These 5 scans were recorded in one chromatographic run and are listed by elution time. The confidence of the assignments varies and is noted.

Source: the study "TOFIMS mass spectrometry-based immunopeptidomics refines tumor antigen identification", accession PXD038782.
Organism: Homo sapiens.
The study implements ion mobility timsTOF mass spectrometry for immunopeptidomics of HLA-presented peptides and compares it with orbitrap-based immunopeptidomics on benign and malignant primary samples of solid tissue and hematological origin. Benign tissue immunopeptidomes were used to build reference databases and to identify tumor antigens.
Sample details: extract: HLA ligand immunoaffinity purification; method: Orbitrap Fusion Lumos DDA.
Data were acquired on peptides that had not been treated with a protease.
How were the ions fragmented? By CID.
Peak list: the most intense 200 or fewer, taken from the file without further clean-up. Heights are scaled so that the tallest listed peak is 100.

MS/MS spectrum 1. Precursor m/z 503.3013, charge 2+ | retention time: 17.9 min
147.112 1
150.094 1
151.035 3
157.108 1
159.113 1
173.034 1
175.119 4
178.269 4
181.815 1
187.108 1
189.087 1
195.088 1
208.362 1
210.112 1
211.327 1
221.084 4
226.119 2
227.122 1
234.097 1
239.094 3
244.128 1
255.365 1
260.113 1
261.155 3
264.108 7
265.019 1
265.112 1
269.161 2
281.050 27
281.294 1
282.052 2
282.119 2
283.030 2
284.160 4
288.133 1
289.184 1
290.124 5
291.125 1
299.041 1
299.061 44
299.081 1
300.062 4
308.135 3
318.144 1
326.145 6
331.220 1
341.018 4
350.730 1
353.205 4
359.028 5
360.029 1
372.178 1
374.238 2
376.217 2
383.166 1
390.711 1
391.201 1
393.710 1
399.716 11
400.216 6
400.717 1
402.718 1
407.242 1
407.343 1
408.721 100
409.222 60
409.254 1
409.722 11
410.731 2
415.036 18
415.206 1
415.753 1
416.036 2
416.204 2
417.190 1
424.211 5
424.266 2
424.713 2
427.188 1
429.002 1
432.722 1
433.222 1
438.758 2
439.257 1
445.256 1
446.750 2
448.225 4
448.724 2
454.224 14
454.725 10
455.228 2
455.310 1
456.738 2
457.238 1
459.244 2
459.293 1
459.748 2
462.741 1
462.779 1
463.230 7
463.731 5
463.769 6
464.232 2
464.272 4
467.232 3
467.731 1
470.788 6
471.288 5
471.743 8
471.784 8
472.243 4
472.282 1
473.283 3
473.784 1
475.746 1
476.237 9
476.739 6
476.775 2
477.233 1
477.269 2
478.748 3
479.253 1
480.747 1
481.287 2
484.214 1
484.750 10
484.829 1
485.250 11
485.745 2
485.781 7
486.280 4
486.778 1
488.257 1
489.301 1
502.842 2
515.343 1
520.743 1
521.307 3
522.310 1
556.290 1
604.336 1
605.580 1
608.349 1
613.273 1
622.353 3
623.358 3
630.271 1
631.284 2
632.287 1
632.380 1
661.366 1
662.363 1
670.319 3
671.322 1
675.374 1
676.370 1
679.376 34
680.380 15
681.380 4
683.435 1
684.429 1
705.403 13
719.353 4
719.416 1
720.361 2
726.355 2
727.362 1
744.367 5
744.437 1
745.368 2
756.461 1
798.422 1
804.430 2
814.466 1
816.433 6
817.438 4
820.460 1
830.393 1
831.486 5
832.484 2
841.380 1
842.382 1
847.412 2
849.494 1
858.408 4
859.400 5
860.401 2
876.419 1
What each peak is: no ion series assigned
Suggested sequence: unknown
Several fragments fit a peptide of similar m/z: STHGTFLNK (2+), giving y1 147.112, b2 189.087, y2 261.155, b3 326.145, y3 374.238, b4 383.166, b5 484.214, y4 521.307, y5 622.353, b6 631.284, y6 679.376, b7 744.367, y7 816.433, b8 858.408

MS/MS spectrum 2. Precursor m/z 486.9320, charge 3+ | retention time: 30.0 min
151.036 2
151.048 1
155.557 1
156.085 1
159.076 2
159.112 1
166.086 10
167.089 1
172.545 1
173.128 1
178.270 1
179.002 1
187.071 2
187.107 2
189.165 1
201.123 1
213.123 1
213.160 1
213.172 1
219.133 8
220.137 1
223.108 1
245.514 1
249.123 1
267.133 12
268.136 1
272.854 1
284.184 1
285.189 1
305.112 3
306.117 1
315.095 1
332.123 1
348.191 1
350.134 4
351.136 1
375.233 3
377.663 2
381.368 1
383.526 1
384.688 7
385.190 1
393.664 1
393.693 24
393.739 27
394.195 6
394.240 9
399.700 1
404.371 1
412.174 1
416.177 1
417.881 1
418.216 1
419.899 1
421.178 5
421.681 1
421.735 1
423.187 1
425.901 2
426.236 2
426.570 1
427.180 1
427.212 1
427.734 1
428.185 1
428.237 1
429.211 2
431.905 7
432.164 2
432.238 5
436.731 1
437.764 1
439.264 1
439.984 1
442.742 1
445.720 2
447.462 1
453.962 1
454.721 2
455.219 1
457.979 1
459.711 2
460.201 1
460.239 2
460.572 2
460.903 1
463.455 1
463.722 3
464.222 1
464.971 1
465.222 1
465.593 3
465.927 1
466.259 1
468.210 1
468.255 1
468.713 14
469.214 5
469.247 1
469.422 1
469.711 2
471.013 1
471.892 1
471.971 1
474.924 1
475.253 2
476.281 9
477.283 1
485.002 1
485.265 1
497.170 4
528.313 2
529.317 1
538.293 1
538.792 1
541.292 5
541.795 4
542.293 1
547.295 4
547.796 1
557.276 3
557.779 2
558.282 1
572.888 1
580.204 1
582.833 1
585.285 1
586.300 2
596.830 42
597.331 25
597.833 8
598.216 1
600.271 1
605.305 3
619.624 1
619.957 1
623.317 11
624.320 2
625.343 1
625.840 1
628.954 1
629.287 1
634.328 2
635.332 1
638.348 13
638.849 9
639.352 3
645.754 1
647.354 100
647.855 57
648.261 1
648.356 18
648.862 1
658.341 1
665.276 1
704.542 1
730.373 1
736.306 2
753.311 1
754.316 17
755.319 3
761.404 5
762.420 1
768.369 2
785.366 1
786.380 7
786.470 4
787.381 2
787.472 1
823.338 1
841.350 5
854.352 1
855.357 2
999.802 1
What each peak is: no ion series assigned
Suggested sequence: unidentified
Several fragments fit a peptide of similar m/z: DAYM[+15.9949]TRSL (2+), giving b2 187.071, y2 219.133, b3 350.134, y3 375.233, y4 476.281, b4 497.170, b5 598.216, y5 623.317, b6 754.316, y6 786.380, b7 841.350

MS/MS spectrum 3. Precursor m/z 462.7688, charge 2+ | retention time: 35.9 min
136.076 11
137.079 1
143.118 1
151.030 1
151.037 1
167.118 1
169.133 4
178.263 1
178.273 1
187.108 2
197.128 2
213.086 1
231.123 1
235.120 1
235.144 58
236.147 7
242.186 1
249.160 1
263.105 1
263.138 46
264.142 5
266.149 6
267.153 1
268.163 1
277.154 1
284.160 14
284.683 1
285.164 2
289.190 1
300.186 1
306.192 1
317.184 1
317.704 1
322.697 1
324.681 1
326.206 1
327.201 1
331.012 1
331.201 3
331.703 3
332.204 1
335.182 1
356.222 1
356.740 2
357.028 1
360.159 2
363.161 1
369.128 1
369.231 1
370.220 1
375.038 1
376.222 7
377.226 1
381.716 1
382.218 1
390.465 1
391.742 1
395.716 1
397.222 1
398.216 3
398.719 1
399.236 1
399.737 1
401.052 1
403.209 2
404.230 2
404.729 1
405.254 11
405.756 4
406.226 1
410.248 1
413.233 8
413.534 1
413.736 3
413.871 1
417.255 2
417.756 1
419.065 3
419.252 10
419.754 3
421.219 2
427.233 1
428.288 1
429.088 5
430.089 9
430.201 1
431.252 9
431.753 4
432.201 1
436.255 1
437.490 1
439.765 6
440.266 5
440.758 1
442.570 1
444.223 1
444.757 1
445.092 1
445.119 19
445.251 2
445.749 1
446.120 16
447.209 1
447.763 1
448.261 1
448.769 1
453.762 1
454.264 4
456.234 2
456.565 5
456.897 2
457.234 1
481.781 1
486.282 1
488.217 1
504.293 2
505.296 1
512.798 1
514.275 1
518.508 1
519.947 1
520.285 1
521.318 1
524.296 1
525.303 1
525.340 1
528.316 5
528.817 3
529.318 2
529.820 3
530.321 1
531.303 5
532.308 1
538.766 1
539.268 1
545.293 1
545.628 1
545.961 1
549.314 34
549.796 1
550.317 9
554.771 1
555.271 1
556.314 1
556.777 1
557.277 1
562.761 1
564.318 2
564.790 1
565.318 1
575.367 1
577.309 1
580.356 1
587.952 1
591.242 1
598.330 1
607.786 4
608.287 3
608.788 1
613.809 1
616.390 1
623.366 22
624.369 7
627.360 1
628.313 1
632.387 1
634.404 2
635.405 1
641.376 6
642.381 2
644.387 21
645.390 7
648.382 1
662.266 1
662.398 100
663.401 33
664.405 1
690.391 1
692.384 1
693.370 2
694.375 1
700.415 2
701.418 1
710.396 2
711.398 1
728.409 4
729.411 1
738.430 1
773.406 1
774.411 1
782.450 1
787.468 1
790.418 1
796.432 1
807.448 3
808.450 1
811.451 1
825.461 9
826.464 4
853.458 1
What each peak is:
263.138 y2
376.222 y3
641.376 y5
728.409 y6
825.461 y7
413.233 y7(2+)
197.128 b2
284.160 b3
421.219 b4
549.314 b5
662.398 b6
331.703 b6(2+)
397.222 b7(2+)
710.396 y6-18
807.448 y7-18
404.230 y7-18(2+)
266.149 b3-18
403.209 b4-18
531.303 b5-18
644.387 b6-18
322.697 b6-18(2+)
169.133 a2
521.318 a5
634.404 a6
453.762 parent-18(2+)
242.186 int. KL
264.142 y2 M+1
267.153 b3-18 M+1
285.164 b3 M+1
332.204 b6(2+) M+1
377.226 y3 M+1
404.729 y7-18(2+) M+1
413.736 y7(2+) M+1
532.308 b5-18 M+1
550.317 b5 M+1
635.405 a6 M+1
642.381 y5 M+1
645.390 b6-18 M+1
663.401 b6 M+1
664.405 b6 M+2
711.398 y6-18 M+1
729.411 y6 M+1
808.450 y7-18 M+1
826.464 y7 M+1
Suggested sequence: VPSHKLML - 0.95
Formula: C42H73N11O10S
Theoretical neutral mass: 923.5263 Da
Backbone bonds with an ion: 7 of 7

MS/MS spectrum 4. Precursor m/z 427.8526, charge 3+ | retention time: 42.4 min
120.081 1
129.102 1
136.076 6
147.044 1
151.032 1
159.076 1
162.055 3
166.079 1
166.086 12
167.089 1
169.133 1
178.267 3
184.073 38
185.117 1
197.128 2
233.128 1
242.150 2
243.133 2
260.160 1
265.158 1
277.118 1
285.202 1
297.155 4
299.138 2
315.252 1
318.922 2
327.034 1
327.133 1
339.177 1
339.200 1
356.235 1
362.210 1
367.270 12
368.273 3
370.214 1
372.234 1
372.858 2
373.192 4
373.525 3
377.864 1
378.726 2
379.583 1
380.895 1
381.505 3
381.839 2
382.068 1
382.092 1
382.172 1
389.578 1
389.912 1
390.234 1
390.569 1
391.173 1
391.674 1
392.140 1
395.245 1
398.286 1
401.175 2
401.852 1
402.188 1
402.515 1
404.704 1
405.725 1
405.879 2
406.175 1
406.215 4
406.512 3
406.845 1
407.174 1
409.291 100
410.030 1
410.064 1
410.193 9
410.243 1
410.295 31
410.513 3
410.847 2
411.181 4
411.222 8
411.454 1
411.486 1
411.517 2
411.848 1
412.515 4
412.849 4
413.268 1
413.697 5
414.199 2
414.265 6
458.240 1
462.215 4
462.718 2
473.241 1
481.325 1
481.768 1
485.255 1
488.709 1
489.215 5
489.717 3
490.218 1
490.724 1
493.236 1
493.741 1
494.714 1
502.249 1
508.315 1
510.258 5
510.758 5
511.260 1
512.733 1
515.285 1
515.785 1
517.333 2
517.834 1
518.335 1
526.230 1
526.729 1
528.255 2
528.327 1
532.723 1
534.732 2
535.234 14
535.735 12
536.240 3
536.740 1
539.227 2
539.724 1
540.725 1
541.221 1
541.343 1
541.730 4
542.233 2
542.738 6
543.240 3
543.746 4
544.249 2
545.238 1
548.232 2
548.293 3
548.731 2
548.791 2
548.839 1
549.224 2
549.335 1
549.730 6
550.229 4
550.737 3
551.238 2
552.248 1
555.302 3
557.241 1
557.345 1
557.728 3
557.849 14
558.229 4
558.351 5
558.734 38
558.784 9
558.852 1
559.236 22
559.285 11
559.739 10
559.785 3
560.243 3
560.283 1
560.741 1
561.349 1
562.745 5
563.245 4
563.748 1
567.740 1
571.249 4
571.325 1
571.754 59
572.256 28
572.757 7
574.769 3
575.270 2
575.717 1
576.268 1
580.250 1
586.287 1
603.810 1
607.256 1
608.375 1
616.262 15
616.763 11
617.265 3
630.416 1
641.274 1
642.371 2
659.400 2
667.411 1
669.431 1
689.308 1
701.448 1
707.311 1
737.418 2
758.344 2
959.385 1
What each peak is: no ion series assigned
Suggested sequence: no confident match

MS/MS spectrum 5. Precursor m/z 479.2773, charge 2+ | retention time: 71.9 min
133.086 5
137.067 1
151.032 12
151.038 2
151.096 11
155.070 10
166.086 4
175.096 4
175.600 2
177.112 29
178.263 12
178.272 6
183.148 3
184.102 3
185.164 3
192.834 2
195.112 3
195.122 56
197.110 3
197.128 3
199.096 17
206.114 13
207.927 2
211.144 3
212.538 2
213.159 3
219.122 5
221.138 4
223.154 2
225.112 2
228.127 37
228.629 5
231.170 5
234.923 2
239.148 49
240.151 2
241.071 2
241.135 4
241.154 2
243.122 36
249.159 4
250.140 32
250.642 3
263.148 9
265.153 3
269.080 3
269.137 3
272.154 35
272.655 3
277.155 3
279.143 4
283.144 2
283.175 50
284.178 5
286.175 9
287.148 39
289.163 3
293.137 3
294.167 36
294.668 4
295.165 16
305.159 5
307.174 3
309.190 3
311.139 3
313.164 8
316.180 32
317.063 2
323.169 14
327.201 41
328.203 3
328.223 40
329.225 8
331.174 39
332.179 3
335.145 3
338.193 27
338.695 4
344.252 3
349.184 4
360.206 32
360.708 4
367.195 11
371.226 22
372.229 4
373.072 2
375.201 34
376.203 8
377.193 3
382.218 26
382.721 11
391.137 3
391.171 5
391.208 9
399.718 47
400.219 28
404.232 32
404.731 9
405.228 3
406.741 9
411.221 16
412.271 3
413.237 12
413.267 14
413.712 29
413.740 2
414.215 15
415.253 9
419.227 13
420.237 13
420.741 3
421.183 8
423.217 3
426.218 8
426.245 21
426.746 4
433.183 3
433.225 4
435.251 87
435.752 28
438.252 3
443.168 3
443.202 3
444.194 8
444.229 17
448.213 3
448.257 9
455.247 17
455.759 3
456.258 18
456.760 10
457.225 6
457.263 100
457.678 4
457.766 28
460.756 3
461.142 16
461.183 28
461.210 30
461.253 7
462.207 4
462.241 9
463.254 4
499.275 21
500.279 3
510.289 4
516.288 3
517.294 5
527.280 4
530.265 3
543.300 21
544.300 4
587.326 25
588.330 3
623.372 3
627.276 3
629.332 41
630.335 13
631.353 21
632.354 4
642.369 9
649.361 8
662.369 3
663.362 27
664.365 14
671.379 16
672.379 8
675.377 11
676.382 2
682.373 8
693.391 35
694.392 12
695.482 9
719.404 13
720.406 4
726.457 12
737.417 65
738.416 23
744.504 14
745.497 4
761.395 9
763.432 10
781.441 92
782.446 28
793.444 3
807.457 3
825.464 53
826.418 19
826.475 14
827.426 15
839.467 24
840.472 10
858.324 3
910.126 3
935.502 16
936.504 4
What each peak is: no ion series assigned
Suggested sequence: unidentified